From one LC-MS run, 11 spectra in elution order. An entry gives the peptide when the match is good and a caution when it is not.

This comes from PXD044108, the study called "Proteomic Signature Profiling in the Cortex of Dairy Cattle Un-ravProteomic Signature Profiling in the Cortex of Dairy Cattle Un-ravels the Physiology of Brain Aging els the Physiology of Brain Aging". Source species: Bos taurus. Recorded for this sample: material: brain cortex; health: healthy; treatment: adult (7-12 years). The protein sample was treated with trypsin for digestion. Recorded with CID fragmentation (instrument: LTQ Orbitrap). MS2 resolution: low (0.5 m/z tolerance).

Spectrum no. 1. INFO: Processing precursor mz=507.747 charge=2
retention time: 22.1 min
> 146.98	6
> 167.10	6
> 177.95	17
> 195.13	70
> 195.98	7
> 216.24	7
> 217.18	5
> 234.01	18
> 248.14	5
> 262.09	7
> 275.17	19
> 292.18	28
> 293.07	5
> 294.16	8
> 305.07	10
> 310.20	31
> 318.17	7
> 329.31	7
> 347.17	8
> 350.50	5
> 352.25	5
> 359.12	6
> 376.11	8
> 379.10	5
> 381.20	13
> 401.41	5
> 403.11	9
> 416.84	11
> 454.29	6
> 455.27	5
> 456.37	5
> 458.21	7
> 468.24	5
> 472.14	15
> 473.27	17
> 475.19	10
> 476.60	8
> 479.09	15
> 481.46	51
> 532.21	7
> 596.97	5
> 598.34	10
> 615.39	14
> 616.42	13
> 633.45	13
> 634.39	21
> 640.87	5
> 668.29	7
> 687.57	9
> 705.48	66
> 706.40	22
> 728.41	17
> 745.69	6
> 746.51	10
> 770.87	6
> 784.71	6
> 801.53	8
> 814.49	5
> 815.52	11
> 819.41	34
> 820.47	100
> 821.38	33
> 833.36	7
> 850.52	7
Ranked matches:
1) GHDAQ[+0.9840]GTLSK | probable
Peak identities:
a2: 167.10
b2: 195.13
y2-H2O: 216.24
b3-H2O: 292.18
b3: 310.20
y3-H2O: 329.31
y3: 347.17
b4: 381.20
y6: 634.39
b7: 668.29
y7: 705.48
y7 M+1: 706.40
y8: 820.47
y8 M+1: 821.38

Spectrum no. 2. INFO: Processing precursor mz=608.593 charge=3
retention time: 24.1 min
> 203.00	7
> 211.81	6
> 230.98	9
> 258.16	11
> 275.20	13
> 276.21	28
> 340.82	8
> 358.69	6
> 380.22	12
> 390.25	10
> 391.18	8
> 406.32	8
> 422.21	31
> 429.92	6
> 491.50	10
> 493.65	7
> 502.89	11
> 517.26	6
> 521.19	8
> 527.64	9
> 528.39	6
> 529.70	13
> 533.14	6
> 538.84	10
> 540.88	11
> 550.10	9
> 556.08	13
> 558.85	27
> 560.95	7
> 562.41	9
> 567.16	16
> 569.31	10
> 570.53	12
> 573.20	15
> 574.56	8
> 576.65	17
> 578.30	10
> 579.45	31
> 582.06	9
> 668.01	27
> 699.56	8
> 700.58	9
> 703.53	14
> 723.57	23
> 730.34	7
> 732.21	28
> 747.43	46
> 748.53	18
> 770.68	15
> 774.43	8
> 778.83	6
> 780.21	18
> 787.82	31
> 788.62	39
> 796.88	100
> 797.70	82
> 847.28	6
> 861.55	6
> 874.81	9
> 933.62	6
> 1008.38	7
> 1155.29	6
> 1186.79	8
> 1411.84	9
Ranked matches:
1) TEEEGKTDGEGNADDGAK at M+1 | secure
Peak identities:
b2: 230.98
y3-NH3: 258.16
y3: 275.20
y4: 390.25
y9-H2O 2+: 429.92
b5-H2O: 528.39
b10-H2O 2+: 529.70
b10 2+: 538.84
b11 2+ or y12-NH3 2+: 567.16
y14 2+: 668.01
y15-H2O 2+: 723.57
y8-NH3: 730.34
y15 2+: 732.21
y8: 747.43
y8 M+1: 748.53
y16-H2O 2+: 787.82
y16 2+: 796.88
y17 2+: 861.55
y10: 933.62

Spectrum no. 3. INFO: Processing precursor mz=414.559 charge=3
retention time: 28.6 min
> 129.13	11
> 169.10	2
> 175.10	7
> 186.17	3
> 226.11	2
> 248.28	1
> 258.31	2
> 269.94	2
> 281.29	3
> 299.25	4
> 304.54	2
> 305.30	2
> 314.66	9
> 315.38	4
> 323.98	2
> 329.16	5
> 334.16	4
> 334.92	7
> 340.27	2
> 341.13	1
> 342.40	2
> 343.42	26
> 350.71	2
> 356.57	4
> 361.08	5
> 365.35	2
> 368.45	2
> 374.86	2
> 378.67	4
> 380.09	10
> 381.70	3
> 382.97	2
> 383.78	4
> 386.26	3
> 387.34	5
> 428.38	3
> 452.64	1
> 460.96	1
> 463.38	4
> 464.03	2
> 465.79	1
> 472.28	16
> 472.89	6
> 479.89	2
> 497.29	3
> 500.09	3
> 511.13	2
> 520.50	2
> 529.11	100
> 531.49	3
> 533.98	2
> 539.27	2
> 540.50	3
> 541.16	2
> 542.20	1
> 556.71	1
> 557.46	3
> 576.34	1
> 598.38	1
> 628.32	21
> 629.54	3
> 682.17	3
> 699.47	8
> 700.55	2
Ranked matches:
1) LKGSVQVGHC[+57.0215]R at M+1 | secure
Peak identities:
y1: 175.10
b3: 299.25
y5 2+: 314.66
y6 2+: 378.67
b4: 386.26
y7 2+: 428.38
y3: 472.28
y4: 529.11
y5: 628.32

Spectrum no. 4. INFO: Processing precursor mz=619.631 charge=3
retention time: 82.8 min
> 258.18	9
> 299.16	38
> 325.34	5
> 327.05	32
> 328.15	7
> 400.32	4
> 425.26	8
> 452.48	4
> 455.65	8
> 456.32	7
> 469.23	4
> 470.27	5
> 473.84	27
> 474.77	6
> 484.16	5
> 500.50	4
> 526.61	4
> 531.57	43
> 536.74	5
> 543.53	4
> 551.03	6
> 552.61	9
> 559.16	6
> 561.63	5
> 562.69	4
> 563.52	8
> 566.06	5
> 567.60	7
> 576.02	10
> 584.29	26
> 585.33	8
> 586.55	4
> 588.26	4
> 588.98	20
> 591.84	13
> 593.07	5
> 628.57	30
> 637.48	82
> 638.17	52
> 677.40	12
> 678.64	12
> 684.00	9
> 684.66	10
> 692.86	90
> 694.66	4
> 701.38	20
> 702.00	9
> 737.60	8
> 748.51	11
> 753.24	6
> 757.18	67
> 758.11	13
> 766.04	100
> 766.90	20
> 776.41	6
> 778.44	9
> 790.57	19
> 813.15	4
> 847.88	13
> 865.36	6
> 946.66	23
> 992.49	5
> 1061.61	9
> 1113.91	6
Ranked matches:
1) YYEQPDN[+0.9840]GVLNYPKR | secure
Peak identities:
a2: 299.16
b2: 327.05
y3: 400.32
y8 2+: 473.84
y9 2+: 531.57
y4: 563.52
b4: 584.29
b4 M+1: 585.33
y10 2+: 588.98
y11-H2O 2+: 628.57
y11 2+: 637.48
y5: 677.40
y12 2+: 701.38
y13 2+: 766.04
y6: 790.57
y14 2+: 847.88
y8: 946.66
y9: 1061.61

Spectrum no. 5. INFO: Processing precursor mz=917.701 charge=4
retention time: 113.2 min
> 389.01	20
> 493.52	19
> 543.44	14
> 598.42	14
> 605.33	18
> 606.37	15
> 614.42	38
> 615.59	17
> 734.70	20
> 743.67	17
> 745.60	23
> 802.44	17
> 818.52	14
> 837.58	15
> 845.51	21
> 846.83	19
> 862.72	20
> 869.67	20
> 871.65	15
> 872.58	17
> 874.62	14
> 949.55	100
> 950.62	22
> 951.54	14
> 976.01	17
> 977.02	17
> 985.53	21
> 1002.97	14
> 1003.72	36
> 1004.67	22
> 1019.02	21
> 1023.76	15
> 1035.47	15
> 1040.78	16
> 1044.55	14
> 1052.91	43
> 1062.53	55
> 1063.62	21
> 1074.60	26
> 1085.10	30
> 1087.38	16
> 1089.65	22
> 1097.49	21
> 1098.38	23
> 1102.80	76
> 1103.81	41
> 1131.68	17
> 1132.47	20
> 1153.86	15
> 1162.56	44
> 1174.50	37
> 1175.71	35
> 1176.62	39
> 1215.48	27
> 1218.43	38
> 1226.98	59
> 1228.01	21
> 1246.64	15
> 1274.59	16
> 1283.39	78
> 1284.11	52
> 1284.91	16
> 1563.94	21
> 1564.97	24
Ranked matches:
1) NRDVEMGNSVIEENEMKKPYQLISQESEIEK at M+1 | favoured
2) NRDVEMGNSVIEEN[+0.9840]EMKKPYQLISQESEIEK | outside chance
Peak identities under the best match:
y5: 605.33
b5: 614.42
b5 M+1: 615.59
b6: 745.60
b7: 802.44
y20 3+: 818.52
y7-NH3: 845.51
y14 2+: 846.83
y7: 862.72
y8: 949.55
y8 M+1: 950.62
y16 2+: 976.01
b9-H2O: 985.53
b9: 1003.72
b9 M+1: 1004.67
y17 2+: 1040.78
b18 2+: 1052.91
y9: 1062.53
y9 M+1: 1063.62
a10: 1074.60
b10: 1102.80
b10 M+1: 1103.81
y19 2+: 1162.56
b30 3+: 1174.50
y20 2+: 1226.98
b21 2+: 1246.64
y21 2+: 1283.39
y13: 1563.94
y13 M+1: 1564.97

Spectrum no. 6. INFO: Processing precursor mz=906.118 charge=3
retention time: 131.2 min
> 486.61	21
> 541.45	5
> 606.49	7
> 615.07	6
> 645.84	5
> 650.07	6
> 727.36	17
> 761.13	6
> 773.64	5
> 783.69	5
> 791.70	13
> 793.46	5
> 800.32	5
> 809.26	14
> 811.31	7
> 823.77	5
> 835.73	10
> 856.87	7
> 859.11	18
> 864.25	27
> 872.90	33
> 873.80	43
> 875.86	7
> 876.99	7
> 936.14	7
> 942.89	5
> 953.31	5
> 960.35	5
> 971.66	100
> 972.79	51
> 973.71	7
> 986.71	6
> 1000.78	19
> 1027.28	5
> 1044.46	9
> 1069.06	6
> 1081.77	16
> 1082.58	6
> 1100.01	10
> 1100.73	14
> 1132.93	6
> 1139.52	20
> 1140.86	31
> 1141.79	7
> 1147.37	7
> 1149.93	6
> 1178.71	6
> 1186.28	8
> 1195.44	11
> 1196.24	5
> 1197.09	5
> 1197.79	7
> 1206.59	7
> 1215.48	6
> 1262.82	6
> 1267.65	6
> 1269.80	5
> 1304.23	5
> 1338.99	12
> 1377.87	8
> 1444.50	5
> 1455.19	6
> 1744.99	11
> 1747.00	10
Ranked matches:
1) YYLDSLDRIGAADYQPTEQDILR at M+1 | probable
Peak identities:
y8 2+: 486.61
b13 2+ or a6: 727.36
y6: 773.64
b14 2+: 809.26
b15-H2O 2+: 864.25
b15 2+: 872.90
y8: 971.66
y8 M+1: 972.79
b19 2+: 1100.73
b10-H2O: 1178.71
y21-H2O 2+: 1186.28
y21 2+: 1195.44
y10: 1262.82
b12: 1338.99
y11: 1377.87
b15: 1744.99

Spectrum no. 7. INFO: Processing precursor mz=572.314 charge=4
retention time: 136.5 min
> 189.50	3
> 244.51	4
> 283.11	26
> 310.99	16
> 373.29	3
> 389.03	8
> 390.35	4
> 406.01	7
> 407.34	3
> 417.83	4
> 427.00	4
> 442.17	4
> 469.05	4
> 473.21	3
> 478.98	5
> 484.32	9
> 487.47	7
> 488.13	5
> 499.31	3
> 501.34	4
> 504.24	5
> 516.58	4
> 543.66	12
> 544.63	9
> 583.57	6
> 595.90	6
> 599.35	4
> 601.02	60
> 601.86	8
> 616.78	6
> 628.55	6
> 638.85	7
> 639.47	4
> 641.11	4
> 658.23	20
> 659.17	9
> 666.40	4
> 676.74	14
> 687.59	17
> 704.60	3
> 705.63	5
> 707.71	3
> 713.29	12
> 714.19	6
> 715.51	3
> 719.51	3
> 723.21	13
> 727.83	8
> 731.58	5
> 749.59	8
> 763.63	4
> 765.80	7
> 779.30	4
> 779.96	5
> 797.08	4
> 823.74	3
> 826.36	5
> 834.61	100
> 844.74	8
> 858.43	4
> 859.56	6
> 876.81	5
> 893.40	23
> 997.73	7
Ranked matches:
1) MQLKPMEINPEMLNKVLTR at M+1 | favoured
2) MQLKPMEINPEMLN[+0.9840]KVLTR | outside chance
3) MQLKPMEIN[+0.9840]PEMLNKVLTR | outside chance
Either deamidation, or the instrument picked a heavier isotope.
Peak identities under the best match:
b3: 373.29
b4-NH3: 484.32
b4: 501.34
b9 2+ or y9-H2O 2+: 543.66
y10 2+: 601.02
y11 2+: 658.23
b7: 858.43
y15 2+: 893.40

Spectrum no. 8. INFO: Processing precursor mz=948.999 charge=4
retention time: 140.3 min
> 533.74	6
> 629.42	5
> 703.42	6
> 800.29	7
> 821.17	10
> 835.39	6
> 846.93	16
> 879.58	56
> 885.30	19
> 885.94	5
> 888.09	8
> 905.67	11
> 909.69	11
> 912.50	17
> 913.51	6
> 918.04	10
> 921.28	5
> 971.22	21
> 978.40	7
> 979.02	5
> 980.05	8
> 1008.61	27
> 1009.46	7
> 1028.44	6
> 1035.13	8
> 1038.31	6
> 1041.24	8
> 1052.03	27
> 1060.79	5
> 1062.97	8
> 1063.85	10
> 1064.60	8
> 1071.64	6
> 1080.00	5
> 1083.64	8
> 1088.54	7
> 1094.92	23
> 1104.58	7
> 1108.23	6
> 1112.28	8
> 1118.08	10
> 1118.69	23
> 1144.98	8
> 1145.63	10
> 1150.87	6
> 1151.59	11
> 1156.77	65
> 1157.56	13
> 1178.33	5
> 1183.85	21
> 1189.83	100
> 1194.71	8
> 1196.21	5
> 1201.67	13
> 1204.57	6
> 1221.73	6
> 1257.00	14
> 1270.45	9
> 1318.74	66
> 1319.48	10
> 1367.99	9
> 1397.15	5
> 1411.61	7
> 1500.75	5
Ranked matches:
1) ILVDAQETTSVPHIYAIGDVAEGRPELTPTAIMAGR[+0.9840] | outside chance
2) ILVDAQETTSVPHIYAIGDVAEGR[+0.9840]PELTPTAIMAGR | outside chance
These differ only in where the modification sits.
Peak identities under the best match:
y24 3+: 846.93
y25 3+: 879.58
y17 2+: 885.30
y26 3+: 912.50
y9: 918.04
b9 or y19 2+: 971.22
b10-NH3: 1041.24
y30 3+: 1052.03
y21 2+: 1063.85
y32 3+: 1118.08
y22 2+: 1144.98
y33 3+: 1156.77
y34 3+: 1189.83
y23 2+: 1201.67
y24 2+: 1270.45
y25 2+: 1318.74
y26 2+: 1367.99
y27 2+: 1411.61

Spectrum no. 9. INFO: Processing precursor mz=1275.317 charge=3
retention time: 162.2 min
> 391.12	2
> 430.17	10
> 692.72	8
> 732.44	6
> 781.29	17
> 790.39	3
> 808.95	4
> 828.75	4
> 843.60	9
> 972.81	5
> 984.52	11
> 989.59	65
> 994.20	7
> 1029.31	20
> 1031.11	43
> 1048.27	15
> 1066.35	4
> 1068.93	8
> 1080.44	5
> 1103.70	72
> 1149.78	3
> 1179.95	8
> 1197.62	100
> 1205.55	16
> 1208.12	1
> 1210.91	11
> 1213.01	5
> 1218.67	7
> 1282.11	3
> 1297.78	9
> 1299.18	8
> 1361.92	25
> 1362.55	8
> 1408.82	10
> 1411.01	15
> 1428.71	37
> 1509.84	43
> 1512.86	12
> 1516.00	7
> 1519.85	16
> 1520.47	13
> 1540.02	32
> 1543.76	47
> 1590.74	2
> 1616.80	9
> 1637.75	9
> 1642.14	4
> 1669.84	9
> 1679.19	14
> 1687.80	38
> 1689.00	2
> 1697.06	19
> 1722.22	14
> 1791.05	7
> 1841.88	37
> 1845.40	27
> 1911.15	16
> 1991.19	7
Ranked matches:
1) EALSIIGDINTTTVSTPMPPPVDDSWLQVQSVPTGR at M+2 | uncertain
Peak identities:
y4: 430.17
b8-H2O: 781.29
b16 2+: 808.95
y8: 843.60
y18 2+: 989.59
b21 2+: 1068.93
y20 2+: 1103.70
y22 2+: 1197.62
y24 2+: 1297.78
b14: 1428.71
b15: 1516.00
b29 2+: 1540.02
b16: 1616.80
y15-NH3: 1669.84
b32-H2O 2+: 1687.80
b32 2+: 1697.06

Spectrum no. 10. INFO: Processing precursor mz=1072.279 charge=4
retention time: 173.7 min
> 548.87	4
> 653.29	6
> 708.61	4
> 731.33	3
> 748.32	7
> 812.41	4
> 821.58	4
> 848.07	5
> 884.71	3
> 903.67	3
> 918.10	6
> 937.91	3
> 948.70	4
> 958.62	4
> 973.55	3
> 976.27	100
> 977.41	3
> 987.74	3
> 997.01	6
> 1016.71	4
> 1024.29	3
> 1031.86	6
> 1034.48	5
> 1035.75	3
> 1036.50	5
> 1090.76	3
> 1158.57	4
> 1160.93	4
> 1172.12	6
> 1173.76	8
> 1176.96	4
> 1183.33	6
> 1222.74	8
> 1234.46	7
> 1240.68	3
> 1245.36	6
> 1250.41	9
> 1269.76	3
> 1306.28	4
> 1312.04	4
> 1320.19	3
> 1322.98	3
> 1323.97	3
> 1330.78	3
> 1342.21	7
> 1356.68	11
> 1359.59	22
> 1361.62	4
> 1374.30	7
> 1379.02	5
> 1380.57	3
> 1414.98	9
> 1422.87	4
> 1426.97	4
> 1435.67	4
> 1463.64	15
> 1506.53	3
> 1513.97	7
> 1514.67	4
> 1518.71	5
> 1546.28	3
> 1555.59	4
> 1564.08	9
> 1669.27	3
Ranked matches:
1) DYWTYHGSFTTPPC[+57.0215]EEC[+57.0215]IVWLLLKEPITVSSDQIAK at M+2 | probable
Peak identities:
y7-NH3: 731.33
y7: 748.32
y25 3+: 976.27
y11: 1158.57
y12-H2O: 1269.76
b34 3+: 1356.68
b11: 1359.59
y24 2+: 1414.98
y25 2+: 1463.64
y26 2+: 1513.97
b25 2+ or y27 2+: 1564.08

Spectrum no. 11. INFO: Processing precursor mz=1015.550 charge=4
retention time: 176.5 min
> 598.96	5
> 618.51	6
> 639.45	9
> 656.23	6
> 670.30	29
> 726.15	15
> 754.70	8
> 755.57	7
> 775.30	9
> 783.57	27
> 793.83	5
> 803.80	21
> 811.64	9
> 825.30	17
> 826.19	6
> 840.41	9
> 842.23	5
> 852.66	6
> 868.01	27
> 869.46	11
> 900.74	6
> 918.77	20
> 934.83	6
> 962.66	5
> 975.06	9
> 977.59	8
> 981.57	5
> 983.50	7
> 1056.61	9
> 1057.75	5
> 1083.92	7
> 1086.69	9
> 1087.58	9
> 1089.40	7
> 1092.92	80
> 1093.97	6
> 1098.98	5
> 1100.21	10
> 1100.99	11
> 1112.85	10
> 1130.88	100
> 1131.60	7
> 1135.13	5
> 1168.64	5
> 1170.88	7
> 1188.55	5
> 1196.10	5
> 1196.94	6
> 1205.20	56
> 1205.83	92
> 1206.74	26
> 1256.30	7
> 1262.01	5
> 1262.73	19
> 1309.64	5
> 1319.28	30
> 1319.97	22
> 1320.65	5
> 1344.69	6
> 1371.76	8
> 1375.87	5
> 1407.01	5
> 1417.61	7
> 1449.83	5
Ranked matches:
1) DKAELILPNGQEIDIPISYLTSVSSLIVWHPANPAEK at M+1 | uncertain
2) DKAELILPN[+0.9840]GQEIDIPISYLTSVSSLIVWHPANPAEK | outside chance
Peak identities under the best match:
b6: 670.30
y7: 726.15
b7: 783.57
y22 3+: 803.80
b15 2+: 825.30
y16 2+: 868.01
y17 2+: 918.77
y18 2+: 975.06
b9-NH3: 977.59
y19 2+: 1056.61
y30 3+: 1092.92
y20 2+: 1100.21
y10-NH3: 1131.60
y22 2+: 1205.20
y24 2+: 1319.28
y25 2+: 1375.87